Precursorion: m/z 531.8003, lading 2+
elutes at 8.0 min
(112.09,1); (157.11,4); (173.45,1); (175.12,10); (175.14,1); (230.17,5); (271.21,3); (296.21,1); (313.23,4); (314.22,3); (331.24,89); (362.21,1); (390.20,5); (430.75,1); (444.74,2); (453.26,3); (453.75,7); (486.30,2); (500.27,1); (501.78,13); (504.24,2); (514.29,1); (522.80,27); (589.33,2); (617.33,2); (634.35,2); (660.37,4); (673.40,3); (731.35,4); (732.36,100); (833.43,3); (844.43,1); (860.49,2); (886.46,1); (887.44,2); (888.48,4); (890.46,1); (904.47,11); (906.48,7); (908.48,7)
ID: (+229.16)-C(+57.02)NLALSR
Probability correct: 85%
Lower-ranked matches: other (15%)
PTMs: a TMT 6/10/11-plex tag on the N-terminus and carbamidomethylation on C1 | Precursor mass error: +0.6 ppm | Cleavages seen: 4 of 6 | Source protein: Growth arrest-specific protein 1 (GAS1, P54826) | Residues: 179-185 | Species: Homo sapiens | Neutral mass: 1061.586 Da | Order taken from the database: A4-S6
Annotation: 175.12 is y1 | 673.40 is y6 | 390.20 is b1 | 504.24 is b2 | 617.33 is b3 | 888.48 is b6 | 157.11 is y1-H2O | 362.21 is a1 | 589.33 is a3 | 860.49 is a6 | 522.80 is precursor-H2O++ | 112.09 is immonium R-NH3 | 230.17 is tag ion

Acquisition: The material is from Homo sapiens. The sample: material: sperm from semen; clinical group: normal. Digestion of the proteins employed trypsin. Instrument = Orbitrap Fusion; fragmentation = HCD.